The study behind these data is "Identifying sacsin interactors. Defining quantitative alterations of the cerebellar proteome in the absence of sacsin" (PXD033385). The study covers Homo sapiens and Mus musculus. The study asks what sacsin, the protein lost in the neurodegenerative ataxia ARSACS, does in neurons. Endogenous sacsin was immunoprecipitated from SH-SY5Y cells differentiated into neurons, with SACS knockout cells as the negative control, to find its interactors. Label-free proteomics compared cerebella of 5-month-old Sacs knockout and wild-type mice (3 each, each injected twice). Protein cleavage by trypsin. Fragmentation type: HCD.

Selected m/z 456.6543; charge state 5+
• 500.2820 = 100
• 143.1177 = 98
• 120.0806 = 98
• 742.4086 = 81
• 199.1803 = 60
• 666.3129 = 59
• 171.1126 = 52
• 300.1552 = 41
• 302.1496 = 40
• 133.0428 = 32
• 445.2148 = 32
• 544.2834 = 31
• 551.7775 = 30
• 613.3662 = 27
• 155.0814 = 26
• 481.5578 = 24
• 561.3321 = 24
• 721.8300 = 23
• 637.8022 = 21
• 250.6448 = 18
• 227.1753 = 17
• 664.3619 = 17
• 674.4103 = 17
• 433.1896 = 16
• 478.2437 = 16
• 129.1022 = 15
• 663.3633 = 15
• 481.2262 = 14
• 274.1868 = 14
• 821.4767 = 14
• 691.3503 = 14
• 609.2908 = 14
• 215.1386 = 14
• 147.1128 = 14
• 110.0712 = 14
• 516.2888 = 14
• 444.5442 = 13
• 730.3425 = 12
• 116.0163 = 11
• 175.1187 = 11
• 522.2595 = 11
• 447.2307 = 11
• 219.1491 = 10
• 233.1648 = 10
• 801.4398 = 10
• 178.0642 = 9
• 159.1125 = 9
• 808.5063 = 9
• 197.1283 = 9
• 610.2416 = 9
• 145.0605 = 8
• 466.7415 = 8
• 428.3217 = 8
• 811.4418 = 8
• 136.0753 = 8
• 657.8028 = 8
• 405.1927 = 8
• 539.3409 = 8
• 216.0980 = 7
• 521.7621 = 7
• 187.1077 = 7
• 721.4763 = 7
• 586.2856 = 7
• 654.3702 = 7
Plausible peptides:
1. VSGALIRPLPSQQMFDHVRK (high)
Modified residues: none
Precursor mass error: -0.8 ppm
Explained intensity: 15%
Cleavages seen: 6 of 19
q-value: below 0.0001
Protein match: Protein disulfide-isomerase TMX3 (Tmx3, Q8BXZ1)
Protein positions: 132-151
Protein's organism: Mus musculus
Neutral mass: 2278.235 Da
Fragment assignments: immonium H 110.07, immonium F 120.08, y1-H2O 129.10, y1 147.11, a2 159.11, b2 187.11, y7²⁺ 466.74, y8-H2O²⁺ 521.76, y8-NH3²⁺ 522.26, y4 539.34, y9-NH3²⁺ 586.29, y5 654.37, y6 801.44
Apparently also in the isolation window: RSGSGVFISDIVK, 3+, precursor 455.59. Ions: b5 445.21, b6 544.28, y6 674.41, b7 691.35, y7 821.48